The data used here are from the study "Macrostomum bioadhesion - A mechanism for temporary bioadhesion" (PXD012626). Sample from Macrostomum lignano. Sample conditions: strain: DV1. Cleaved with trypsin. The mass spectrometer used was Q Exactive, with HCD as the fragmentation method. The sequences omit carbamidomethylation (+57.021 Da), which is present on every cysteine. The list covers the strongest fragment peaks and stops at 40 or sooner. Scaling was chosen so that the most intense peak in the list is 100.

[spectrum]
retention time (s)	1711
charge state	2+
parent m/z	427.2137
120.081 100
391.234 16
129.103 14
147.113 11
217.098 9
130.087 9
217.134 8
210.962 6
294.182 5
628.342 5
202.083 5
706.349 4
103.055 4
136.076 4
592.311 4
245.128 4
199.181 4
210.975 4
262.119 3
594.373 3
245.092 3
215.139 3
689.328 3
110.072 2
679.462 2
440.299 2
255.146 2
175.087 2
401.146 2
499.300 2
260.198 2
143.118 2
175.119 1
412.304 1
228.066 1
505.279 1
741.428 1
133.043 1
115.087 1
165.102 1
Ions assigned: y1 +K 147.113, y2 +F 294.182, y3 +P 391.234, y4 +N 505.279, y5 +S 592.311, y6 +N 706.349, b2 +FN 262.119, y1-H2O 129.103, y1-NH3 130.087, y6-NH3 689.328, b2-NH3 245.092, int NS 202.083, int PF-CO 217.134, int PF 245.128, immonium F 120.081
Match: FNSNPFK [99%]
Molecular formula: C40H56N10O11 | Calculated monoisotopic mass: 852.4130 Da | Backbone bonds with an ion: 6 of 6 | Order not shown by the fragments: none